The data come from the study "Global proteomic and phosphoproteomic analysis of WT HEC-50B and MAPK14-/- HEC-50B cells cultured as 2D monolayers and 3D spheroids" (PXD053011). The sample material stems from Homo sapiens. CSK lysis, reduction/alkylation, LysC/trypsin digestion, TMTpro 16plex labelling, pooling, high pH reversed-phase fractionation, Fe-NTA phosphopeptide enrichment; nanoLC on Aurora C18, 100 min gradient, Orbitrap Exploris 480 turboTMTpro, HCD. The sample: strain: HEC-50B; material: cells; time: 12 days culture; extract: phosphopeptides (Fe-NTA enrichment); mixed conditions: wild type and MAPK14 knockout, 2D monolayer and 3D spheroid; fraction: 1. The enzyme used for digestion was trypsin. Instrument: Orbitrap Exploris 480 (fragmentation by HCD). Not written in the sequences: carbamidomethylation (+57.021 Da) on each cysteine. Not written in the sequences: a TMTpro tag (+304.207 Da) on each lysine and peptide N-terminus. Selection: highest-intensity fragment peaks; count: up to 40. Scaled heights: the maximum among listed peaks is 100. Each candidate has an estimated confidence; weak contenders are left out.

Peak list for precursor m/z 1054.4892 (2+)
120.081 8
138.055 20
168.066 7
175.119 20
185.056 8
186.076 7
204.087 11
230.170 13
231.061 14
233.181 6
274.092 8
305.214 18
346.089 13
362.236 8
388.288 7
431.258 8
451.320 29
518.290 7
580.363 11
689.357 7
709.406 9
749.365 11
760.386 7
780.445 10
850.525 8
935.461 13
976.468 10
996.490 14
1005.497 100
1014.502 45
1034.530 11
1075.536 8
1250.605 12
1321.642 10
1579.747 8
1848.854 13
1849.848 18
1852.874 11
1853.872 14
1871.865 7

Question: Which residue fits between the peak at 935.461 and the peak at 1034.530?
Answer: Difference 99.069, in line with valine (V) (residue mass 99.068).

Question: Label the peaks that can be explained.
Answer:
175.119,y1+
305.214,cleaved tag
362.236,b1+
431.258,b2-H3PO4+
518.290,y4+
689.357,b5-H3PO4+
749.365,y6+
760.386,b6-H3PO4+
935.461,y8+
976.468,b8-H3PO4+
1005.497,prec-H3PO4++
1034.530,y9+
1075.536,b9-H3PO4+
1250.605,y11+
1321.642,y12+
1579.747,y15+

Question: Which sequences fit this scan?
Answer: GS(ph)SGNASEVSVACLTER
Match confidence: fairly confident, 95%

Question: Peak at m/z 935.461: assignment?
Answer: The signal at m/z 935.461 is annotated y8+: the last 8 residues (SVACLTER), charge 1+.

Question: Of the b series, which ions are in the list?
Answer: b1.